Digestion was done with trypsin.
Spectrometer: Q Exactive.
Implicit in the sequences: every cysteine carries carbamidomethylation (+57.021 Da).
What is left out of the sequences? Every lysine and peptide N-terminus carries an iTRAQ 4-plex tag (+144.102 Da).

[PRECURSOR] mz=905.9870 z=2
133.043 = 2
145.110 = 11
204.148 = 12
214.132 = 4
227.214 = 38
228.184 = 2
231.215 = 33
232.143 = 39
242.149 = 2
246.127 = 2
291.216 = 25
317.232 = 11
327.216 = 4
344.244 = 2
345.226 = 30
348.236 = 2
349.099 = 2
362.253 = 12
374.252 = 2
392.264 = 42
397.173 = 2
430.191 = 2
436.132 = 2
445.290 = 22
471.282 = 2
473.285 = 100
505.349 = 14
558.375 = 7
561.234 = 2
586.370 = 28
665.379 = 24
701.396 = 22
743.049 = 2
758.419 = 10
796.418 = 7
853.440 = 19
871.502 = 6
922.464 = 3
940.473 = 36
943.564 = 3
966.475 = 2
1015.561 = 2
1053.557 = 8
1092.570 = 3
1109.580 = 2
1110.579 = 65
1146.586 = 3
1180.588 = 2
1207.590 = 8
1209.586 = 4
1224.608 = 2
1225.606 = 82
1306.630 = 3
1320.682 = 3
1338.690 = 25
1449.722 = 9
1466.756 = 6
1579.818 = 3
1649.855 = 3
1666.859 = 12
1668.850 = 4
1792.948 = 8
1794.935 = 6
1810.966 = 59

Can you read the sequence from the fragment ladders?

With m/z 905.9870 and charge 2+, the precursor has a neutral mass of 1809.959 Da.

y series (read from the C-terminus; start 19.018, water plus a proton):
y1 291.216: +272.198 = K(+144.10)
y2 392.264: +101.048 = T
y3 505.349: +113.085 = L/I
y4 665.379: +160.030 = C(+57.02)
y5 796.418: +131.039 = M
y6 853.440: +57.022 = G
y7 940.473: +87.033 = S
y8 1053.557: +113.084 = L/I
y9 1110.579: +57.022 = G
y10 1225.606: +115.027 = tentatively D
y11 1338.690: +113.084 = L/I
y12 1466.756: +128.066 = Q
Last y -> MH+ (whole peptide): 344.21 = a gap (could be L/I + S, or T + V, after taking off the terminal +144.10, in either order)

b ions in order from the N-terminus, measured from a proton (1.007):
b1 232.143: +231.136 = S with the terminal +144.10
b2 345.226: +113.083 = L/I
b3 473.285: +128.059 = Q
b4 586.370: +113.085 = L/I
b5 701.396: +115.026 = tentatively D
b6 758.419: +57.023 = G
b7 871.502: +113.083 = L/I
b9 1015.561: +144.059 = a gap (could be G + S, in either order)
b11 1306.630: +291.069 = a gap (could be C(+57.02) + M, in either order)
Difference between MH+ less water and the last b ion: 486.33 = residues left unassigned

The steps fix SLQL(115.026 Da)GLSGMCLTK, where a mass stands for residues that they leave open. Read L as L or I.

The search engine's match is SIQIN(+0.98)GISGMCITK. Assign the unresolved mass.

N(+0.98) accounts for the 115.026 gap (calc. 115.027).
Whole peptide: calculated 1809.957 Da, measured 1809.959.

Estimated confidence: very strong
Peak labels: 473.285 = b3 | 1225.606 = y10 | 1110.579 = y9 | 1810.966 = p | 392.264 = y2 | 232.143 = b1 | 940.473 = y7 | 345.226 = b2 | 586.370 = b4 | 291.216 = y1 | 1338.690 = y11 | 665.379 = y4 | 701.396 = b5 | 445.290 = a3 | 853.440 = y6 | 505.349 = y3 | 204.148 = a1 | 145.110 = tag ion | 317.232 = a2 | 758.419 = b6 | 1449.722 = y12-NH3 | 1053.557 = y8 | 1207.590 = y10-H2O | 796.418 = y5 | 558.375 = a4 | 1466.756 = y12 | 871.502 = b7 | 327.216 = b2-H2O | 1306.630 = b11 | 922.464 = y7-H2O | 1320.682 = y11-H2O | 1092.570 = y9-H2O | 349.099 = int(GMC) | 133.043 = Imm-C(cam) | 1015.561 = b9 | 374.252 = y2-H2O | 436.132 = int(SGMC) | 242.149 = int(IQ)